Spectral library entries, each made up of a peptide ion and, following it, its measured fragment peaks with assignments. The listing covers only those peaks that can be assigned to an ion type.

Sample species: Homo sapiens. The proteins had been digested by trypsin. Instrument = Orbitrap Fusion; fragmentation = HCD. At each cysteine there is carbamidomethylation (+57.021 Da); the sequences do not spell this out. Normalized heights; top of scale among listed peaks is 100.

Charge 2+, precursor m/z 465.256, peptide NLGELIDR
158.092 8 y1-17
175.119 33 y1
187.071 5 int. GE
200.139 55 a2
211.107 4 b2-17
215.139 10 int. EL-28
225.123 5 int. EL-18
228.133 15 b2
243.135 6 int. EL
290.147 6 y2
300.155 10 int. LGE
403.231 14 y3
516.312 24 y4
645.361 11 y5
702.380 100 y6
815.468 10 y7
Estimated probability: 0.99

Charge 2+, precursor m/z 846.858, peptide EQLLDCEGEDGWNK
129.102 14 y1-18
240.098 57 b2-18
258.108 72 b2
261.154 30 y2
316.115 15 int. EGE
353.181 74 b3-18
371.192 26 b3
447.236 15 y3
504.257 53 y4
805.352 38 y7
1094.423 36 y9
1209.438 100 y10
1322.536 46 y11
1435.630 17 y12
Estimated probability: 0.99

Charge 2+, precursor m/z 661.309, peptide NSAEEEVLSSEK
129.102 34 y1-18
147.112 18 y1
173.129 19 int. LS-28
174.087 49 a2
184.070 20 b2-18
201.124 30 int. LS
202.082 57 b2
273.118 26 b3
363.188 37 y3
450.219 78 y4
563.306 85 y5
774.398 29 y7-17
791.409 52 y7
902.441 24 y8-18
920.462 100 y8
1031.510 28 y9-18
1049.504 92 y9
1120.539 98 y10
Estimated probability: 0.99

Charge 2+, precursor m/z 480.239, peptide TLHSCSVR
158.092 5 y1-17
175.119 18 y1
187.144 41 a2
197.104 3 int. HS-28
215.138 3 b2
225.100 5 int. HS
251.150 5 int. LH
334.184 2 b3-18
344.194 3 y3-17
352.199 9 b3
361.218 3 y3
364.169 25 y6-18^2
373.175 54 y6^2
429.715 7 y7^2
471.234 4 parent-18^2
521.252 19 y4
590.275 3 y5-18
591.263 2 y5-17
608.283 100 y5
727.332 6 y6-18
728.318 5 y6-17
745.342 54 y6
767.343 3 b7-18
858.419 3 y7
Estimated probability: 0.99